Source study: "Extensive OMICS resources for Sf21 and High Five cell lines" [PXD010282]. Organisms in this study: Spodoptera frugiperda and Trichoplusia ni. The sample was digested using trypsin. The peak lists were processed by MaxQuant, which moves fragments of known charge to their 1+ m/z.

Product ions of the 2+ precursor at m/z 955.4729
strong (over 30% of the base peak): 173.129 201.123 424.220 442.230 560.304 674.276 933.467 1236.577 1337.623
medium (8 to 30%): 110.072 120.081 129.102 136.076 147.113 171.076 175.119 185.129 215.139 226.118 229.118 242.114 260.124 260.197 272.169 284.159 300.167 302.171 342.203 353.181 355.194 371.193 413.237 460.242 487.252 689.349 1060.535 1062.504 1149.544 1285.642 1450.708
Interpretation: SLTSAITSSEPFEGQDLK
Probability: 99%
Competing matches: none
PTMs: none
Molecular formula: C82H132N20O32
Theoretical neutral mass: 1908.9317 Da
Precursor mass error: -0.2 ppm
Measured neutral mass: 1908.931 Da
Peak assignments: 147.113 [y(1) +K], 260.197 [y(2) +L], 560.304 [y(5) +GQD], 689.349 [y(6) +E], 933.467 [y(8) +PF], 1062.504 [y(9) +E], 1149.544 [y(10) +S], 1236.577 [y(11) +S], 1337.623 [y(12) +T], 1450.708 [y(13) +I], 201.123 [b(2) +SL], 302.171 [b(3) +T], 460.242 [b(5) +SA], 129.102 [y(1)-18], 284.159 [b(3)-18], 371.193 [b(4)-18], 442.230 [b(5)-18], 173.129 [a(2)], 185.129 [int AI], 215.139 [int LT], 229.118 [int DL], 242.114 [int TSA-18], 260.124 [int TSA], 674.276 [int PFEGQD], 120.081 [immonium F]